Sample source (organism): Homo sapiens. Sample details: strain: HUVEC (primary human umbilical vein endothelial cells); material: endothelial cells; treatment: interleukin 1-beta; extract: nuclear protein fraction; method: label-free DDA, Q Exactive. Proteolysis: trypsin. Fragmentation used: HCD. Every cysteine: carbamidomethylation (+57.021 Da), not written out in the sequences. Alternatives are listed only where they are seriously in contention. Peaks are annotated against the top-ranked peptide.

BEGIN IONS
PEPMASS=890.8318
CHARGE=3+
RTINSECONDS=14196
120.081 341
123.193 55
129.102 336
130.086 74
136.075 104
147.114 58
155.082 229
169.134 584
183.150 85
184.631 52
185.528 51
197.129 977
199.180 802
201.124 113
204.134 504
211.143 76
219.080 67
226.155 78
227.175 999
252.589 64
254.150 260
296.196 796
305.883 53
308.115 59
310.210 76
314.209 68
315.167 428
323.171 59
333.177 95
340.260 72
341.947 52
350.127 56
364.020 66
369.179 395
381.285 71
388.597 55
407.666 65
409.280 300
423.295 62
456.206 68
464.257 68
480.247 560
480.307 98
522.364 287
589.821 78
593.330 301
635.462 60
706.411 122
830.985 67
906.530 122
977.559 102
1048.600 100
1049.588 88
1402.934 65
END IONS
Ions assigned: y1 at 147.11, y2 at 204.13, y3 at 333.18, y4 at 480.25, y5 at 593.33, y6 at 706.41, y8 at 906.53, y9 at 977.56, y10 at 1048.60, b2 at 227.18, b3 at 340.26, y1-H2O at 129.10, y1-NH3 at 130.09, y3-H2O at 315.17, a2 at 199.18, internal-PG at 155.08, internal-PV-CO at 169.13, internal-IP-CO at 183.15, internal-PV at 197.13, internal-SL at 201.12, internal-IP at 211.14, internal-AM(ox) at 219.08, internal-VPG at 254.15, internal-PVV at 296.20, internal-SIL at 314.21, internal-PGVD at 369.18, internal-IPVV at 409.28, internal-LIPV at 423.30, internal-PGVDS at 456.21, imm(F) at 120.08
Plausible peptides:
#1 LLIPVVPGVDSLNSAM(ox)AASILLFEGK - probable
PTMs: oxidation on M16; Elemental formula: C122H204N28O36S; Calculated mass: 2669.4714 Da; Precursor error: +0.8 ppm; Cleavages seen: 11 of 25; Source protein: rRNA methyltransferase 3, mitochondrial (MRM3, Q9HC36); Protein positions: 378-403; Species: Homo sapiens; Precursor neutral mass: 2669.474 Da; Residues whose order the peaks leave open: P4-M16, S19-I20